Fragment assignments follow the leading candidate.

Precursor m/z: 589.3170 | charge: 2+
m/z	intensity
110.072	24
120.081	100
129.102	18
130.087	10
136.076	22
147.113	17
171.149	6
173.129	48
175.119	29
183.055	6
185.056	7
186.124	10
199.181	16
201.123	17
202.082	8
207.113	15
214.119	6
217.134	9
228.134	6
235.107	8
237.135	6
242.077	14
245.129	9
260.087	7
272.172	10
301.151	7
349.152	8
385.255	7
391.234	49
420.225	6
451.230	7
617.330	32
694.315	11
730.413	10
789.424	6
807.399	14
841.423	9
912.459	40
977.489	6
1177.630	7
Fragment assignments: {"imm. F": 120.081, "y3": 391.234, "y5": 617.330, "y1-H2O": 129.102, "y1": 147.113, "a2": 207.113, "y6": 730.413, "y1-NH3": 130.087, "b3": 349.152, "b2": 235.107, "int. SNV": 301.151, "prec": 1177.630}
Suggested sequence: FSNVIPEPFK
Probability correct: 99%
PTMs: none; Calculated monoisotopic mass: 1176.6179 Da; Precursor mass error: +1.3 ppm; Share of listed intensity explained: 44%; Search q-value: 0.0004; Stretches of unproven order: F1-S2, P6-E7, P8-F9

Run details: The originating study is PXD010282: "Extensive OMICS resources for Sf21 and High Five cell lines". Species in the dataset: Spodoptera frugiperda and Trichoplusia ni. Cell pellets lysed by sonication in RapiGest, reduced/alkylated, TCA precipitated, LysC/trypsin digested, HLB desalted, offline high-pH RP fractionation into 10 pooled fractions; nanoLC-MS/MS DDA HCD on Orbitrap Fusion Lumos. Sample conditions: strain: Sf21; material: cells; extract: tryptic peptides, high pH reversed-phase prefractionated; method: MaxQuant Andromeda peak list, HCD FTMS. Proteins were subjected to digestion with trypsin. Charge deconvolution was applied to those fragments whose charge was readable.